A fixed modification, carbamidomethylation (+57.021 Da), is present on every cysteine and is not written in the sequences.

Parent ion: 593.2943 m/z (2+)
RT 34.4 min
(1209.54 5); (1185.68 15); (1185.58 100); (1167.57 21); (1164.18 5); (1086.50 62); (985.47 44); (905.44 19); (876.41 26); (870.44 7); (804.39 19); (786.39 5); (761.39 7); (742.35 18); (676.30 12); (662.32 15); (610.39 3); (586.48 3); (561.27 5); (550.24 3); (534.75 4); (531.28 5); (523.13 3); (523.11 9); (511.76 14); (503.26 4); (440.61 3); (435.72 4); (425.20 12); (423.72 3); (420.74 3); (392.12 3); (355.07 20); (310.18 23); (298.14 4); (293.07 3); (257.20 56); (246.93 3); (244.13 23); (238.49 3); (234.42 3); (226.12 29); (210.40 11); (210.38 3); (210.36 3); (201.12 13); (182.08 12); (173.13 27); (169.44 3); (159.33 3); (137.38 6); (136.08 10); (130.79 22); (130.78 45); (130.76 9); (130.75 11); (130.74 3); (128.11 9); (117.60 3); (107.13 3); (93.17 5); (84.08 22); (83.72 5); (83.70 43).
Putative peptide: VTDKSMVDKY
How sure: 99%
Could also be: none
Mods: none; Bonds covered: 9 of 9; Order not fixed by the main ion series: none
Peaks accounted for:
- Imm-K-NH3, 84.08
- Imm-Y, 136.08
- a2, 173.13
- y1, 182.08
- b2, 201.12
- b3-H2O, 298.14
- y2, 310.18
- y3, 425.20
- y7^2, 435.72
- b5, 531.28
- y9-H2O^2, 534.75
- b6, 662.32
- y6, 742.35
- b7, 761.39
- y7, 870.44
- b8, 876.41
- y8, 985.47
- y9, 1086.50
- precursor, 1185.58

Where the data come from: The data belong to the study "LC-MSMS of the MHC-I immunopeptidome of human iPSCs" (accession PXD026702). The sample was prepared from Homo sapiens. The study profiles MHC class I-presented peptides of human induced pluripotent stem cells to find pluripotency-associated peptides that could serve as shared tumor-specific antigens. Three iPSC lines were analysed either untreated or after interferon gamma treatment to raise MHC-I levels, each in two technical injections. Sample conditions: strain: Fibro-iPSC; material: cells; treatment: interferon gamma; dose: 40 ng/mL; time: 72 hours; extract: MHC class I immunoprecipitation (W6/32). The workflow contained no protease digestion step. Instrument | Q Exactive HF.